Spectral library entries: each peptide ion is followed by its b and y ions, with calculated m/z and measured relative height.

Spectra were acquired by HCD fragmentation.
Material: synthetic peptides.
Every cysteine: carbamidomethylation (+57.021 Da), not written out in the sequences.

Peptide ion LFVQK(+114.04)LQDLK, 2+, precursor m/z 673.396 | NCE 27
147.113 | 24 <y1>; 260.197 | 40 <y2>; 261.160 | 100 <b2>; 360.228 | 17 <b3>; 375.224 | 25 <y3>
488.287 | 7 <b4>; 493.785 | 18 <y7++>; 503.282 | 30 <y4>; 543.319 | 86 <y8++>; 616.366 | 80 <y5>
616.854 | 45 <y9++>; 730.425 | 16 <b5>; 843.509 | 14 <b6>; 858.504 | 58 <y6>; 971.567 | 12 <b7>
986.563 | 69 <y7>; 1085.631 | 86 <y8>; 1086.594 | 47 <b8>; 1199.678 | 12 <b9>; 1232.700 | 6 <y9>

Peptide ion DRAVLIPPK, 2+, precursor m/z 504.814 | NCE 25
147.113 | 2 <y1>; 244.166 | 9 <y2>; 334.708 | 3 <b6++>; 341.218 | 83 <y3>; 383.235 | 7 <b7++>
447.300 | 19 <y8++>; 454.302 | 2 <y4>; 555.325 | 8 <b5>; 668.409 | 100 <b6>; 765.462 | 3 <b7>

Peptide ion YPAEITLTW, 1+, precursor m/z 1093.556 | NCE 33
205.097 | 4 <y1>; 261.123 | 27 <b2>; 306.145 | 16 <y2>; 332.160 | 29 <b3>; 461.203 | 100 <b4>
574.287 | 27 <b5>; 675.335 | 19 <b6>; 788.419 | 6 <b7>; 889.467 | 2 <b8>

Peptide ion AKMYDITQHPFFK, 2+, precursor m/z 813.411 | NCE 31
147.113 | 9 <y1>; 200.139 | 68 <b2>; 294.181 | 30 <y2>; 331.180 | 40 <b3>; 441.250 | 15 <y3>
494.243 | 11 <b4>; 538.302 | 100 <y4>; 544.763 | 4 <b9++>; 566.793 | 3 <y9++>; 609.270 | 14 <b5>
648.325 | 5 <y10++>; 666.824 | 5 <b11++>; 675.361 | 21 <y5>; 713.845 | 21 <y11++>; 722.354 | 11 <b6>
740.358 | 9 <b12++>; 777.892 | 14 <y12++>; 803.420 | 13 <y6>; 823.402 | 5 <b7>; 904.468 | 47 <y7>
951.460 | 5 <b8>; 1017.552 | 29 <y8>; 1088.519 | 31 <b9>; 1132.579 | 48 <y9>; 1295.642 | 51 <y10>
1332.641 | 5 <b11>; 1426.682 | 45 <y11>

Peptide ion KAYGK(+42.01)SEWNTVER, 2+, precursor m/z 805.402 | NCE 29
175.119 | 25 <y1>; 200.139 | 14 <b2>; 304.162 | 12 <y2>; 363.203 | 18 <b3>; 403.230 | 8 <y3>
420.224 | 7 <b4>; 504.278 | 14 <y4>; 590.330 | 25 <b5>; 595.794 | 6 <y9++>; 604.291 | 2 <b10++>
618.321 | 20 <y5>; 624.304 | 3 <y10++>; 677.362 | 6 <b6>; 705.836 | 29 <y11++>; 741.355 | 9 <y12++>
804.400 | 39 <y6>; 933.442 | 28 <y7>; 992.484 | 6 <b8>; 1020.474 | 100 <y8>; 1106.526 | 5 <b9>
1190.580 | 20 <y9>; 1207.574 | 5 <b10>; 1247.601 | 70 <y10>; 1306.643 | 3 <b11>; 1410.665 | 66 <y11>
1435.685 | 9 <b12>; 1481.702 | 51 <y12>

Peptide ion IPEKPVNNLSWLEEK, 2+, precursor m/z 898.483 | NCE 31
147.113 | 8 <y1>; 211.144 | 17 <b2>; 276.155 | 18 <y2>; 340.187 | 20 <b3>; 405.198 | 12 <y3>
468.282 | 28 <b4>; 518.282 | 14 <y4>; 565.334 | 2 <b5>; 639.846 | 2 <b11++>; 664.403 | 4 <b6>
664.846 | 6 <y11++>; 696.388 | 1 <b12++>; 704.361 | 15 <y5>; 728.893 | 33 <y12++>; 778.446 | 3 <b7>
791.393 | 18 <y6>; 793.415 | 8 <y13++>; 825.430 | 2 <b14++>; 841.941 | 57 <y14++>; 892.489 | 4 <b8>
904.477 | 6 <y7>; 1005.573 | 5 <b9>; 1018.520 | 7 <y8>; 1092.605 | 5 <b10>; 1132.563 | 13 <y9>
1231.632 | 6 <y10>; 1278.684 | 8 <b11>; 1328.684 | 100 <y11>; 1391.768 | 3 <b12>; 1456.779 | 4 <y12>
1520.811 | 3 <b13>; 1585.822 | 5 <y13>

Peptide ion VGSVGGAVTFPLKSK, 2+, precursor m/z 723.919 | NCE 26
147.113 | 6 <y1>; 157.097 | 8 <b2>; 234.145 | 25 <y2>; 244.129 | 33 <b3>; 343.198 | 14 <b4>
362.240 | 12 <y3>; 400.219 | 6 <b5>; 457.241 | 2 <b6>; 475.324 | 3 <y4>; 495.803 | 1 <y9++>
524.313 | 4 <y10++>; 528.278 | 15 <b7>; 552.824 | 26 <y11++>; 572.377 | 60 <y5>; 602.358 | 33 <y12++>
627.346 | 11 <b8>; 645.874 | 41 <y13++>; 674.385 | 40 <y14++>; 719.445 | 27 <y6>; 728.394 | 6 <b9>
820.493 | 55 <y7>; 875.462 | 8 <b10>; 919.561 | 39 <y8>; 990.598 | 15 <y9>; 1047.620 | 34 <y10>
1085.599 | 2 <b12>; 1104.641 | 100 <y11>; 1203.710 | 6 <y12>; 1213.694 | 3 <b13>; 1290.742 | 2 <y13>
1300.726 | 2 <b14>; 1347.763 | 3 <y14>

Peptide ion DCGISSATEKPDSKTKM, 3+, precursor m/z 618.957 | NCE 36
150.058 | 17 <y1>; 276.065 | 87 <b2>; 278.153 | 47 <y2>; 333.086 | 100 <b3>; 379.201 | 28 <y3>
403.707 | 8 <y7++>; 446.170 | 7 <b4>; 467.755 | 7 <y8++>; 507.296 | 5 <y4>; 532.276 | 3 <y9++>
582.800 | 13 <y10++>; 594.328 | 25 <y5>; 618.319 | 25 <y11++>; 661.835 | 27 <y12++>; 705.351 | 98 <y13++>
709.355 | 5 <y6>; 761.893 | 13 <y14++>; 790.403 | 65 <y15++>; 806.408 | 73 <y7>; 934.503 | 15 <y8>
1063.545 | 10 <y9>; 1164.593 | 10 <y10>; 1235.630 | 3 <y11>

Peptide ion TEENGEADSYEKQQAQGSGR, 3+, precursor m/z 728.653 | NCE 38
175.119 | 10 <y1>; 231.098 | 100 <b2>; 232.140 | 9 <y2>; 319.172 | 9 <y3>; 360.140 | 12 <b3>
376.194 | 57 <y4>; 480.254 | 20 <y9++>; 504.252 | 41 <y5>; 544.776 | 8 <y10++>; 575.290 | 70 <y6>
626.307 | 10 <y11++>; 669.823 | 26 <y12++>; 703.348 | 69 <y7>; 727.337 | 15 <y13++>; 762.856 | 29 <y14++>
827.377 | 3 <y15++>; 831.407 | 84 <y8>; 855.888 | 21 <y16++>; 912.909 | 12 <y17++>; 933.393 | 2 <b17++>
959.502 | 49 <y9>; 977.430 | 8 <y18++>; 1088.544 | 39 <y10>; 1251.608 | 16 <y11>; 1338.640 | 18 <y12>
1453.667 | 12 <y13>; 1524.704 | 3 <y14>

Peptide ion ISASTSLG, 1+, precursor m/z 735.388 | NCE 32
189.123 | 56 <y2>; 201.123 | 100 <b2>; 272.160 | 38 <b3>; 276.155 | 23 <y3>; 359.193 | 96 <b4>
377.203 | 25 <y4>; 460.240 | 27 <b5>; 547.272 | 46 <b6>; 660.356 | 15 <b7>